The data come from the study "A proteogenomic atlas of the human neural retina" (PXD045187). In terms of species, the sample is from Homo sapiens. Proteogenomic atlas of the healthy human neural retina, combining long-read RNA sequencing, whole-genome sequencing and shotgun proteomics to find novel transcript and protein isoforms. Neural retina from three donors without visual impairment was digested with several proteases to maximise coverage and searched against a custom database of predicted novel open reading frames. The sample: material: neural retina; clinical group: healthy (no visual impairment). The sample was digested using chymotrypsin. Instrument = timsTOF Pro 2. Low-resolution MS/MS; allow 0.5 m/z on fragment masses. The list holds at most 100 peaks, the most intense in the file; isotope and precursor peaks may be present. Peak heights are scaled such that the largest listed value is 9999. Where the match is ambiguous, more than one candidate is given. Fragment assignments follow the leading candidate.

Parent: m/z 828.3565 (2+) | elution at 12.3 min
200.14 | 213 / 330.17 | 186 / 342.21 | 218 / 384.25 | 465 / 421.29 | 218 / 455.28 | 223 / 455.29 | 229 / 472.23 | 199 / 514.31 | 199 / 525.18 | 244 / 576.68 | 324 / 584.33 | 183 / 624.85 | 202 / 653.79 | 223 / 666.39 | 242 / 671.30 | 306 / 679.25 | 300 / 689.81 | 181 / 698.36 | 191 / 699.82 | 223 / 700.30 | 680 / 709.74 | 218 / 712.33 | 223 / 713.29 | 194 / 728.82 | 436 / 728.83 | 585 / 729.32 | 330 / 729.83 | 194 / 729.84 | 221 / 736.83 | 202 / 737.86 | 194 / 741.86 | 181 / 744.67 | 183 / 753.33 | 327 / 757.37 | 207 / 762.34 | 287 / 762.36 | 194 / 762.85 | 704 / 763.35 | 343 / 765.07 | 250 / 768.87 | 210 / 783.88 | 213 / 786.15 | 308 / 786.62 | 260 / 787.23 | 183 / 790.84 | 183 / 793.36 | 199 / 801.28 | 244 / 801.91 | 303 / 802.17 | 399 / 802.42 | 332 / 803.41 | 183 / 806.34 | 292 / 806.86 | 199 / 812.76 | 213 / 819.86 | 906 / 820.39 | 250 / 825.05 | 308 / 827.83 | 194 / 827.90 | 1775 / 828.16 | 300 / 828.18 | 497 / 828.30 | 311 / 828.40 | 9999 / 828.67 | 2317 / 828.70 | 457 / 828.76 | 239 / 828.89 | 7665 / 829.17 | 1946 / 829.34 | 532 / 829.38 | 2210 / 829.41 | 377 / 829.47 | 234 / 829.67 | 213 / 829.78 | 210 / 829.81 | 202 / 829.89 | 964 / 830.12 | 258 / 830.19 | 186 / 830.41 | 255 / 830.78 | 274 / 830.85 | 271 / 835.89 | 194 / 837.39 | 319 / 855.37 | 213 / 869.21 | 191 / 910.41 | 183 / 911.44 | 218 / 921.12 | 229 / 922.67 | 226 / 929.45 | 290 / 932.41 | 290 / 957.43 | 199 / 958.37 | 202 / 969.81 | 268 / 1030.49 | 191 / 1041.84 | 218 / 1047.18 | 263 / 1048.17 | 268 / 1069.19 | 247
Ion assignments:
* 700.30 = y6
* 958.37 = y8 +EE
* 728.83 = y13(2+)
* 200.14 = b2 +AQ
* 384.25 = b4 +IA
* 455.29 = b5 +A
* 584.33 = b6 +E
* 698.36 = b7 +N
Peptide candidates:
* AQIAAENEEDEHSVN (very strong, 99%)
Mods: none; Formula: C66H102N20O30; Theoretical neutral mass: 1654.7071 Da; Mass error: -5.2 ppm; Backbone bonds with an ion: 6 of 14; Source protein: Rho GDP-dissociation inhibitor 1 (ARHGDIA, P52565); Protein positions: 12-26; Precursor neutral mass: 1654.698 Da; Peptide ends: one end was not made by the enzyme